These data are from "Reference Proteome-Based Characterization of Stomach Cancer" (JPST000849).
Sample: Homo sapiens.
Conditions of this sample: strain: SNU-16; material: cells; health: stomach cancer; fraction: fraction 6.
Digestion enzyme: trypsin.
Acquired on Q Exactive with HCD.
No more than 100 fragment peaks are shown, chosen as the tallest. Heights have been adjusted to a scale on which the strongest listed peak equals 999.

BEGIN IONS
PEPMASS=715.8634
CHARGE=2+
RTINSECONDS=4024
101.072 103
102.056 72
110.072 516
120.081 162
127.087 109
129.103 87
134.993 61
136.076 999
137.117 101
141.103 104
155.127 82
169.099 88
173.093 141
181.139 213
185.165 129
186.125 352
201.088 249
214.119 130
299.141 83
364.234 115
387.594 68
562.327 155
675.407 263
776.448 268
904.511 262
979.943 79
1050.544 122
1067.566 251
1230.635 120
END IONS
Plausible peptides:
  EAYYQTLHLMR(+6.02) [99%]
Modifications: a heavy SILAC label on R11 | Matched intensity: 70% | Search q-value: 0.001 | Protein: Serine/threonine-protein kinase RIO3 (RIOK3, O14730) | Neutral mass: 1429.712 Da | Order not fixed by the main ion series: E1-A2, H8-M10
Ion assignments: 101.072 (immonium Q) | 102.056 (a1) | 110.072 (immonium H) | 136.076 (immonium Y) | 173.093 (a2) | 181.139 (y1) | 201.088 (b2) | 364.234 (int. LHL) | 562.327 (y4) | 675.407 (y5) | 776.448 (y6) | 904.511 (y7) | 1050.544 (y8-NH3) | 1067.566 (y8) | 1230.635 (y9)